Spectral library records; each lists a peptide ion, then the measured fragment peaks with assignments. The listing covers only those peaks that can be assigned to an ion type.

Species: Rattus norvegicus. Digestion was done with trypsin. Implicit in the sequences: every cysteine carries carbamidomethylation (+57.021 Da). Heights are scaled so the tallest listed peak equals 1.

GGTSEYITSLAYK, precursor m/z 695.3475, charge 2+
102.055 0.19 "imm E"
115.050 0.14 "b2"
129.102 0.59 "y1-18"
130.086 0.33 "y1-17"
136.075 1.00 "imm Y"
147.112 0.53 "y1"
198.087 0.34 "b3-18"
216.097 0.30 "b3"
272.159 0.15 "internal SLA"
284.159 0.31 "internal ITS-18"
285.118 0.24 "b4-18"
302.170 0.16 "internal ITS"
310.175 0.61 "y2"
373.207 0.25 "internal TSLA"
380.144 0.13 "internal SEY"
381.212 0.47 "y3"
414.160 0.14 "b5-18"
494.295 0.17 "y4"
581.327 0.24 "y5"
682.374 0.53 "y6"
795.458 0.37 "y7"
958.521 0.34 "y8"
Conf.: 99%

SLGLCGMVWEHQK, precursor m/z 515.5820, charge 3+
101.071 0.03 "imm Q"
104.053 0.05 "imm M"
110.071 0.19 "imm H"
129.102 0.11 "y1-18"
130.086 0.05 "y1-17"
133.043 0.27 "imm C(cam)"
143.117 0.25 "internal LG-28"
147.112 0.08 "y1"
159.091 0.08 "imm W"
171.112 0.06 "internal LG"
173.128 1.00 "a2"
189.069 0.02 "internal GM"
190.064 0.03 "internal CG-28"
201.123 0.13 "b2"
218.059 0.12 "internal CG"
240.133 0.04 "b3-18"
249.097 0.07 "internal EH-18"
257.160 0.06 "y2-18"
258.144 0.13 "b3"
266.124 0.09 "internal HQ"
267.107 0.05 "internal EH"
275.171 0.06 "y2"
331.143 0.02 "internal GLC"
349.099 0.12 "internal CGM"
395.167 0.03 "internal EHQ"
412.229 0.13 "y3"
453.186 0.05 "internal WEH"
523.262 0.02 "y4-18"
541.272 0.05 "y4"
581.244 0.03 "internal WEHQ"
587.759 0.02 "y9^2+"
727.349 0.10 "y5"
826.418 0.05 "y6"
957.456 0.02 "y7"
1014.479 0.06 "y8"
Conf.: 99%

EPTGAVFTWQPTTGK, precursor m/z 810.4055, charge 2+
101.071 0.13 "imm Q"
102.055 0.08 "a1"
120.081 0.27 "imm F"
129.102 0.24 "y1-18"
130.086 0.08 "y1-17"
141.065 0.05 "internal TG-18"
143.117 0.03 "internal AV-28"
147.112 0.10 "y1"
159.076 0.20 "internal TG"
159.091 0.18 "imm W"
171.112 0.07 "internal AV"
199.107 0.19 "a2"
204.134 0.17 "y2"
209.092 0.14 "b2-18"
212.102 0.04 "internal TGA-18"
227.102 0.05 "b2"
228.133 0.07 "internal GAV"
230.113 0.14 "internal TGA"
249.122 0.06 "internal FT"
287.170 0.05 "y3-18"
288.133 0.07 "internal TW"
305.181 0.27 "y3"
310.139 0.08 "b3-18"
315.144 0.11 "internal WQ"
327.164 0.08 "internal QPT"
367.160 0.78 "b4-18"
406.228 0.11 "y4"
426.232 0.05 "internal PTGAV"
438.197 0.55 "b5-18"
456.208 0.05 "b5"
485.271 0.13 "y5-18"
503.281 1.00 "y5"
537.263 0.08 "b6-18"
613.331 0.07 "y6-18"
614.311 0.17 "y6-17"
631.339 0.05 "y6"
817.417 0.09 "y7"
918.465 0.12 "y8"
1065.531 0.17 "y9"
1164.599 0.07 "y10"
Conf.: 99%

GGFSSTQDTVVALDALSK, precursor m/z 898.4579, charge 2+
101.071 0.08 "imm Q"
120.081 1.00 "imm F"
129.102 0.15 "y1-18"
130.086 0.07 "y1-17"
147.112 0.11 "y1"
207.113 0.06 "internal FS-28"
212.102 0.09 "internal TQ-18"
230.113 0.07 "internal TQ"
234.144 0.21 "y2"
235.107 0.10 "internal FS"
300.154 0.12 "internal ALD"
331.139 0.06 "b4-18"
347.228 0.07 "y3"
349.150 0.07 "b4"
418.265 0.12 "y4"
533.292 0.12 "y5"
646.374 0.09 "y6"
717.410 0.15 "y7"
816.481 0.14 "y8"
1016.591 0.07 "y10"
1131.615 0.10 "y11"
Conf.: 99%